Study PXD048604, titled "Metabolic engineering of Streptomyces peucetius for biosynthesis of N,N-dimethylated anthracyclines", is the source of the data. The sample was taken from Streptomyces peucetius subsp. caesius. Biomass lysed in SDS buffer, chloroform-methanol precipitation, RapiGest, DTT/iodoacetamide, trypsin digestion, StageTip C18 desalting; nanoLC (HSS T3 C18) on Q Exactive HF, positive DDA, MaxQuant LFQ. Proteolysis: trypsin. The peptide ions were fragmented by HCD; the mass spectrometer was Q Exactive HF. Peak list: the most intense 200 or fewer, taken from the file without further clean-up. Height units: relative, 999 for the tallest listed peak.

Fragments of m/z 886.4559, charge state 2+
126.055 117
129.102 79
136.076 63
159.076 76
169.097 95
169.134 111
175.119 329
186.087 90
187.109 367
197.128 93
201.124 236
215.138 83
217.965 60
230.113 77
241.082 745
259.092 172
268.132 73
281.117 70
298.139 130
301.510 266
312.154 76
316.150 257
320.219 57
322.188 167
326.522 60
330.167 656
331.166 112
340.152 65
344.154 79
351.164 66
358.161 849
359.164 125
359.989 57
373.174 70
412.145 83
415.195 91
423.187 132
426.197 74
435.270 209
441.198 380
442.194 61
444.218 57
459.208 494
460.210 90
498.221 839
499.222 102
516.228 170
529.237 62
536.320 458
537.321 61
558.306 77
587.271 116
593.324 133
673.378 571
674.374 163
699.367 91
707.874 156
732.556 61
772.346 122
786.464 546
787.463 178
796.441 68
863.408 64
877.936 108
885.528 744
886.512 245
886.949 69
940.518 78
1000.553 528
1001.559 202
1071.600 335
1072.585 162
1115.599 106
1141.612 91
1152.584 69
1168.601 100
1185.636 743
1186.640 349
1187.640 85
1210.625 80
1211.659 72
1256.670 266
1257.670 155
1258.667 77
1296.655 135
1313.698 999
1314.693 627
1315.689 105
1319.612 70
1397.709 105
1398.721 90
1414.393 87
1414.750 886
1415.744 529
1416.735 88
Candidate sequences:
1) [+42.0106]-TDVTGANADVLHTLFR (prob. 99%)
PTMs: acetylation on the N-terminus
Molecular formula: C77H122N22O26
Calculated monoisotopic mass: 1770.8901 Da
Precursor mass error: +4.1 ppm
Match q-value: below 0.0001
Protein: Valine dehydrogenase (OGH68_17450, A0ABY6IAU2)
Stretches of unproven order: T1-D2, D9-V10
Peak assignments:
* 1313.698 = y12
* 1414.750 = y13
* 358.161 = b3
* 498.221 = b5-H2O
* 241.082 = b2-H2O
* 1185.636 = y10
* 330.167 = a3
* 1314.693 = y12 13C
* 673.378 = y5
* 786.464 = y6
* 1415.744 = y13 13C
* 1000.553 = y8
* 459.208 = b4
* 536.320 = y4
* 441.198 = b4-H2O
* 1186.640 = y10 13C
* 1071.600 = y9
* 175.119 = y1
* 1256.670 = y11
* 316.150 = internal DVT
* 201.124 = internal VT
* 435.270 = y3
* 1001.559 = y8 13C
* 787.463 = y6 13C
* 259.092 = b2
* 516.228 = b5
* 322.188 = y2
* 707.874 = y13²⁺
* 1257.670 = y11 13C
* 1296.655 = y12-NH3
* 593.324 = y10²⁺
* 298.139 = internal DVT-H2O
* 359.164 = b3 13C
* 772.346 = b8
* 587.271 = b6
* 877.936 = precursor-NH3²⁺
* 1315.689 = y12 13C2
* 1397.709 = y13-NH3
* 499.222 = b5-H2O 13C
* 1168.601 = y10-NH3
* 197.128 = internal TL-H2O
* 699.367 = y13-NH3²⁺
* 186.087 = internal AN
* 460.210 = b4 13C
* 1398.721 = y13-NH3 13C
* 1416.735 = y13 13C2
* 1187.640 = y10 13C2
* 215.138 = internal TL
* 344.154 = internal TGAN
* 1258.667 = y11 13C2
* 230.113 = internal TGA
* 159.076 = internal TG
* 373.174 = internal DVTG
* 1319.612 = b13-H2O
* 340.152 = b3-H2O
* 537.321 = y4 13C